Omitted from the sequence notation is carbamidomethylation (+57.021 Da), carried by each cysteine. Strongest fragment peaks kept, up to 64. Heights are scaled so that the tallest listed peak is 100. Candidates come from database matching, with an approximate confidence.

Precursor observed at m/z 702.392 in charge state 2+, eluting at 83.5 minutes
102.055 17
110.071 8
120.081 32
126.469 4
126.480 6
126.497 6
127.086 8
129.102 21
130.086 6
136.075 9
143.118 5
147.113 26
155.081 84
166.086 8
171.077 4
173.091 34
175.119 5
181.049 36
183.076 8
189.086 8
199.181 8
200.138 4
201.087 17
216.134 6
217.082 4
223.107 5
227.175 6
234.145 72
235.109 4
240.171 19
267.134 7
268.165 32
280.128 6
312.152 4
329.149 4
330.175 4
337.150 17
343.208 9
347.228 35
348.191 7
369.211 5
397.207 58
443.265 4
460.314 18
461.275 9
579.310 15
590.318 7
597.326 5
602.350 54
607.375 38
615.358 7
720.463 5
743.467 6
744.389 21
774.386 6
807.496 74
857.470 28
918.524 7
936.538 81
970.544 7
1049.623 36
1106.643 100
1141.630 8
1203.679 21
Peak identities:
1106.64,y10
155.08,internal PG
936.54,y8
807.50,y7
234.15,y2
397.21,internal PGLE
602.35,y11^2
607.38,y5
1049.62,y9
347.23,y3
173.09,a2
120.08,immonium F
268.17,internal PGL
147.11,y1
129.10,y1-H2O
460.31,y4
201.09,b2
337.15,b4-H2O
102.06,a1
461.28,internal SLFL
199.18,internal LI-CO
189.09,internal ES-CO
127.09,internal PG-CO
183.08,b2-H2O
918.52,y8-H2O
348.19,internal SLF
130.09,y1-NH3
216.13,y2-H2O
280.13,b3-H2O
227.18,internal LI
597.33,internal PGLESL
720.46,y6
217.08,internal ES
First choice: EAPGLESLFLISK (99%)
Theoretical neutral mass: 1402.7708 Da; Bond coverage: 11 of 12; Source protein: YTH domain-containing protein (SMACR_04231, A0A8S8ZUC8); Protein's organism: Sordaria macrospora

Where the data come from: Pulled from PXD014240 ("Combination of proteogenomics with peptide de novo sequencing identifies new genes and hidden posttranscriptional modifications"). The sample was taken from Sordaria macrospora. Recorded for this sample: strain: R19027 (wild type); genotype: wild type; genome: PRJNA391581; material: mycelium; time: 7 days; medium: BMM liquid medium; method: trypsin digestion, pH 8. The enzyme used for digestion was trypsin.